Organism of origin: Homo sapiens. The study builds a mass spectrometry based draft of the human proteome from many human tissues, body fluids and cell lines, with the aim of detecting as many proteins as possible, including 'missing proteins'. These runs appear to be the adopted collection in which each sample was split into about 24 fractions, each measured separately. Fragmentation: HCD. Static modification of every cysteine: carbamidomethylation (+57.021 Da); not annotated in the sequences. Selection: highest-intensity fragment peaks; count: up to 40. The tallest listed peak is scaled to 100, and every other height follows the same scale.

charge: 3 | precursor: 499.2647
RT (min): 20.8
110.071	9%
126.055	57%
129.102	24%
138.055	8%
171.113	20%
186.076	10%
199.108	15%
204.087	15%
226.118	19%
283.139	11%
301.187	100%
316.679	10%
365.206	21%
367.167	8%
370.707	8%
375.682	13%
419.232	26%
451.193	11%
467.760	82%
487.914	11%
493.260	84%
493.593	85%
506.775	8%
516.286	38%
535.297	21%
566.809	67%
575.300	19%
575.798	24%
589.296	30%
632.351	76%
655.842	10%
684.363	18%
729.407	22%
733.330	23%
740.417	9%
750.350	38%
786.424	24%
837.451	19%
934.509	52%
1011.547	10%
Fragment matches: 301.19 y3 +PGK | 535.30 y5 +PH | 632.35 y6 +P | 316.68 y6++ | 729.41 y7 +P | 365.21 y7++ | 786.42 y8 +G | 1011.55 y10 +PQ | 684.36 y14++ | 129.10 y1-H2O | 283.14 b6-NH3++ | 750.35 b8-NH3 | 375.68 b8-NH3++ | 589.30 b12-H2O++ | 493.26 precursor-H2O+++ | 493.59 precursor-NH3+++ | 226.12 int(PQ) | 110.07 imm(H)
Peptide call: QGGNKPQGPPPHPGK, 99%
PTMs: none
Elemental formula: C65H102N22O19
Error: +2.1 ppm
Protein: Basic salivary proline-rich protein 3 (PRB3, Q04118)
Residues: 273-287
Protein's organism: Homo sapiens
Observed mass: 1494.772 Da